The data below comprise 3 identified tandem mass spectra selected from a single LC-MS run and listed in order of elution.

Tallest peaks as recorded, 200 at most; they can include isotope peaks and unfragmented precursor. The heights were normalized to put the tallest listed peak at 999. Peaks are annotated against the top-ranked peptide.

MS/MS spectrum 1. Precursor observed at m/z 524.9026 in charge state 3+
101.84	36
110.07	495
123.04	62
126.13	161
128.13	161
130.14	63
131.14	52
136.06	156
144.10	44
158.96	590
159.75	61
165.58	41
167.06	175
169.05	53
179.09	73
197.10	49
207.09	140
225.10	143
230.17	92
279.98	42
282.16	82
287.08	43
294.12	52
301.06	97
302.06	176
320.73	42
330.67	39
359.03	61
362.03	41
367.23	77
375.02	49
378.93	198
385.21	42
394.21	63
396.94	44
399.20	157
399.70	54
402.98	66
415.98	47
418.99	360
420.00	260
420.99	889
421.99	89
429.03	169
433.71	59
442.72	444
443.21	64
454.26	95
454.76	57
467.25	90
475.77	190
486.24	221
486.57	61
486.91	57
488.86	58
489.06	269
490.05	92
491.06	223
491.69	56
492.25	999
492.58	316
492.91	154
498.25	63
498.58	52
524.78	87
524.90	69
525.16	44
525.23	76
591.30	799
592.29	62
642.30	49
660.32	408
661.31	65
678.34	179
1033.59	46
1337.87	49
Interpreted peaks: 591.30: y5; 491.69: y8++; 367.23: b1; 454.26: b2; 660.32: y6-H3PO4; 330.67: b4-H2O++; 399.20: b5-H2O++; 442.72: b6-H3PO4++; 492.25: precursor-H3PO4+++; 524.90: precursor+++; 110.07: imm(H); 230.17: intact tag; 126.13: reporter ion; 128.13: reporter ion; 130.14: reporter ion; 131.14: reporter ion; 399.70: b5-H2O++ isotope; 492.58: precursor-H3PO4+++ isotope; 492.91: precursor-H3PO4+++ 2nd isotope; 661.31: y6-H3PO4 isotope
Proposed sequence: [TMT6plex]-HSHSHS[Phospho]PMSTR
Reliability: fairly high
Precursor mass error: -0.5 ppm

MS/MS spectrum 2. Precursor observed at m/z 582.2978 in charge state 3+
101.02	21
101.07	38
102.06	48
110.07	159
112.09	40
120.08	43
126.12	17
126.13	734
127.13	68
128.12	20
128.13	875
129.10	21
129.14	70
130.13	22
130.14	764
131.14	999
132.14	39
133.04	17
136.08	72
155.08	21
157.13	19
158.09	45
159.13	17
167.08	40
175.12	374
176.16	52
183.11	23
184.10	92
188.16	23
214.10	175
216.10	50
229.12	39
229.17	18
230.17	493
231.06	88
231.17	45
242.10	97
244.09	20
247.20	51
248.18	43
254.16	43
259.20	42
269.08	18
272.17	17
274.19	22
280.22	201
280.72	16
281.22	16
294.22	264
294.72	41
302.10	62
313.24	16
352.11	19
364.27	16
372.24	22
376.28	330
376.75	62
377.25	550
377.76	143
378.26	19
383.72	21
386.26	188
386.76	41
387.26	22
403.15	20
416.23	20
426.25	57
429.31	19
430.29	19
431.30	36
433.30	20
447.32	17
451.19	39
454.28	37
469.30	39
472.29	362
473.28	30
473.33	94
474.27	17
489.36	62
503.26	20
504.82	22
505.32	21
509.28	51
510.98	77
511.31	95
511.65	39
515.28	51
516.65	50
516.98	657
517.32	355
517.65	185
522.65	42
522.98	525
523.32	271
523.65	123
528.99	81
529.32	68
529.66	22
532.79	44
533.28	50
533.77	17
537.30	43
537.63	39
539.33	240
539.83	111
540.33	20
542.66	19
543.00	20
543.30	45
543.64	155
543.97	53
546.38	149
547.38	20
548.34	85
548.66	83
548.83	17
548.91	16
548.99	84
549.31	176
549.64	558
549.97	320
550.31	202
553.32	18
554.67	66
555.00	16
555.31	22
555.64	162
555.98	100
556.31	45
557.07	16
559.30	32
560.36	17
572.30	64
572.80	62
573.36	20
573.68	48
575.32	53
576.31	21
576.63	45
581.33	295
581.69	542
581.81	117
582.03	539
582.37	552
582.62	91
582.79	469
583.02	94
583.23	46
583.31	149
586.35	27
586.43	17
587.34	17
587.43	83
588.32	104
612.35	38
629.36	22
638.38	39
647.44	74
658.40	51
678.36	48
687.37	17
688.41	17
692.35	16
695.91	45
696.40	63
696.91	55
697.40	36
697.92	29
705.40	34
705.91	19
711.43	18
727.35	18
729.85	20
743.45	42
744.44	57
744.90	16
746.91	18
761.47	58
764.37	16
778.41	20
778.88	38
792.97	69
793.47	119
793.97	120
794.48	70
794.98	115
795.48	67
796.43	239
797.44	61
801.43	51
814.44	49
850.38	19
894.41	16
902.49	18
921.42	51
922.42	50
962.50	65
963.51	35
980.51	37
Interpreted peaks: 175.12: y1; 274.19: y2; 472.29: y4; 894.41: y8; 587.43: b1; 294.22: b1++; 426.25: b3++; 158.09: y1-NH3; 454.28: y4-H2O; 612.35: y6-H3PO4; 796.43: y8-H3PO4; 377.25: b3-H3PO4++; 469.30: b5-H3PO4++; 509.28: b5-H2O++; 504.82: b6-H3PO4++; 588.32: b7-H3PO4++; 687.37: b9-H3PO4++; 727.35: b9-H2O++; 549.64: precursor-H3PO4+++; 112.09: imm(R-NH3); 230.17: intact tag; 126.12: reporter ion; 126.13: reporter ion; 127.13: reporter ion; 128.12: reporter ion; 128.13: reporter ion; 129.14: reporter ion; 130.13: reporter ion; 130.14: reporter ion; 131.14: reporter ion; 132.14: reporter ion isotope; 231.17: intact tag isotope; 294.72: b1++ isotope; 377.76: b3-H3PO4++ isotope; 378.26: b3-H3PO4++ 2nd isotope; 505.32: b6-H3PO4++ isotope; 549.97: precursor-H3PO4+++ isotope; 550.31: precursor-H3PO4+++ 2nd isotope; 797.44: y8-H3PO4 isotope
Proposed sequence: [TMT6plex]-K[TMT6plex]PS[Phospho]PSAS[Phospho]PTVR
Reliability: fairly high
Precursor mass error: -0.7 ppm

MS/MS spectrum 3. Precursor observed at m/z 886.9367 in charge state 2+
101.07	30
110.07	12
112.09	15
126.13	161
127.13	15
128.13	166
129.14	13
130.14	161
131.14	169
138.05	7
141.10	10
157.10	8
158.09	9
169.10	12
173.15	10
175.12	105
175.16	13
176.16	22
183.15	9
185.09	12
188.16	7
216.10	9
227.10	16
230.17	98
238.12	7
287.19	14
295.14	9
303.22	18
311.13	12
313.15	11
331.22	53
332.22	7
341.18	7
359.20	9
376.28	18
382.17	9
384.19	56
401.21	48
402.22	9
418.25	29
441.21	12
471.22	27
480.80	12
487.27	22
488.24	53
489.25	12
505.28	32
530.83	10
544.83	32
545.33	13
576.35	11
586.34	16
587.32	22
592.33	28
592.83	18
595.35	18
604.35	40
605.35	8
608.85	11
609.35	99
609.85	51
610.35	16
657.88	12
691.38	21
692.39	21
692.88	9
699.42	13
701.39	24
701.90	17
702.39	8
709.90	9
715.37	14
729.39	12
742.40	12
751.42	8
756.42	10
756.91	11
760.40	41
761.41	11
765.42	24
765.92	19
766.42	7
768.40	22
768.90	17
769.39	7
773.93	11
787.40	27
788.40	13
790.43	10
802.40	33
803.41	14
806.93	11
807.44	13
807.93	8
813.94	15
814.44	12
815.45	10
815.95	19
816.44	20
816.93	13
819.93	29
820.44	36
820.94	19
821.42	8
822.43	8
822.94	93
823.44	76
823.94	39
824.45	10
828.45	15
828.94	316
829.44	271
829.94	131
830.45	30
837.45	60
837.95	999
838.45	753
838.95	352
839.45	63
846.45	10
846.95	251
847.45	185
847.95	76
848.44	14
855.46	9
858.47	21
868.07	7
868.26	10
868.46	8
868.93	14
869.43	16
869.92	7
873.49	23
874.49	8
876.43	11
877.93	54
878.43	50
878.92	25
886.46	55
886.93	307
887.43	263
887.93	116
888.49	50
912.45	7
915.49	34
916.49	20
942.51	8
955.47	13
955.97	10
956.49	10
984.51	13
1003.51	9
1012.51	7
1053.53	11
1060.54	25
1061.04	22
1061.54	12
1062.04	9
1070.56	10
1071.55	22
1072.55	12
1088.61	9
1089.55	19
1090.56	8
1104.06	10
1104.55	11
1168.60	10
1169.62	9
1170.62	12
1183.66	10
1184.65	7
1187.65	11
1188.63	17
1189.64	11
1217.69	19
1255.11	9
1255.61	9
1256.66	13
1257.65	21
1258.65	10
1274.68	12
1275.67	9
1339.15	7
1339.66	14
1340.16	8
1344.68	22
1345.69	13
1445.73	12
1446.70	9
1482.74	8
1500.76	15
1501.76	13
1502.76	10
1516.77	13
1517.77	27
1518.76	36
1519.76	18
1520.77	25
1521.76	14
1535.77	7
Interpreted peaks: 175.12: y1; 401.21: y3; 488.24: y4; 587.32: y5; 715.37: y6; 802.40: y7; 915.49: y8; 331.22: b1; 418.25: b2; 505.28: b3; 604.35: b4; 691.38: b5; 158.09: y1-NH3; 384.19: y3-NH3; 471.22: y4-NH3; 984.51: y9-H3PO4; 1071.55: y10-H3PO4; 1257.65: y12-H3PO4; 1344.68: y13-H3PO4; 487.27: b3-H2O; 586.34: b4-H2O; 760.40: b6-H3PO4; 873.49: b7-H3PO4; 1187.65: b10-H3PO4; 1274.68: b11-H3PO4; 1500.76: b13-H3PO4; 303.22: a1; 576.35: a4; 837.95: precursor-H3PO4++; 877.93: precursor-H2O++; 886.93: precursor++; 157.10: int. SP-CO; 185.09: int. SP; 216.10: int. SQ; 227.10: int. PE; 101.07: imm(Q); 112.09: imm(R-NH3); 230.17: intact tag; 126.13: reporter ion; 127.13: reporter ion; 128.13: reporter ion; 129.14: reporter ion; 130.14: reporter ion; 131.14: reporter ion; 332.22: b1 isotope; 402.22: y3 isotope; 489.25: y4 isotope; 605.35: b4 isotope; 761.41: b6-H3PO4 isotope; 803.41: y7 isotope; 838.45: precursor-H3PO4++ isotope; 838.95: precursor-H3PO4++ 2nd isotope; 839.45: precursor-H3PO4++ 3rd isotope; 874.49: b7-H3PO4 isotope; 878.43: precursor-H2O++ isotope; 878.92: precursor-H2O++ 2nd isotope; 887.43: precursor++ isotope; 887.93: precursor++ 2nd isotope; 916.49: y8 isotope; 1072.55: y10-H3PO4 isotope; 1258.65: y12-H3PO4 isotope; 1275.67: b11-H3PO4 isotope; 1345.69: y13-H3PO4 isotope; 1501.76: b13-H3PO4 isotope; 1502.76: b13-H3PO4 2nd isotope
Proposed sequence: [TMT6plex]-TSSVSS[Phospho]ISQVSPER
Reliability: high
Precursor mass error: +1.8 ppm

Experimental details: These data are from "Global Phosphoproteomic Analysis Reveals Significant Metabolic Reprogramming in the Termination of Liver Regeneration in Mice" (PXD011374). The sample was prepared from Mus musculus. Experimental condition: material: liver; extract: phosphopeptides (IMAC enrichment). The protease here was trypsin. Instrument = Q Exactive Plus; fragmentation = HCD.